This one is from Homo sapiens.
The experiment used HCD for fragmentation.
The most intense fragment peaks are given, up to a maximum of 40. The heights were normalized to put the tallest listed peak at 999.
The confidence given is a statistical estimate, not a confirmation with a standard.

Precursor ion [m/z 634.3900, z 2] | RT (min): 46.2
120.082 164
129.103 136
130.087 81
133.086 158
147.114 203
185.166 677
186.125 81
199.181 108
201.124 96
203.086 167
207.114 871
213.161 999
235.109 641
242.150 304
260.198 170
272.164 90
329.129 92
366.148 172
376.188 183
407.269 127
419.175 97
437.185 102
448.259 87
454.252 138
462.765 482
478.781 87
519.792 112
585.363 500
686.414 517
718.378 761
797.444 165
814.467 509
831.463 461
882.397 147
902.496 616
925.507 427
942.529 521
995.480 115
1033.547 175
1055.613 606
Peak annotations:
y1	147.114
y2	260.198
y5	585.363
y6	686.414
y7	814.467
y8	942.529
y9	1055.613
b2	213.161
y1-H2O	129.103
y1-NH3	130.087
y7-NH3	797.444
y8-NH3	925.507
y8-H2O²⁺	462.765
y9-NH3²⁺	519.792
a2	185.166
IQ internal	242.150
Candidates, best first:
- VLIQQTPEVIK (0.99)
Formula: C58H102N14O17 | Explained intensity: 53% | Protein match: Serine/threonine-protein phosphatase 2A regulatory subunit B'' subunit alpha (PPP2R3A, Q06190) | Residues: 655-665 | Protein's organism: Homo sapiens | Observed mass: 1266.765 Da | Order taken from the database: V1-L2, P7-V9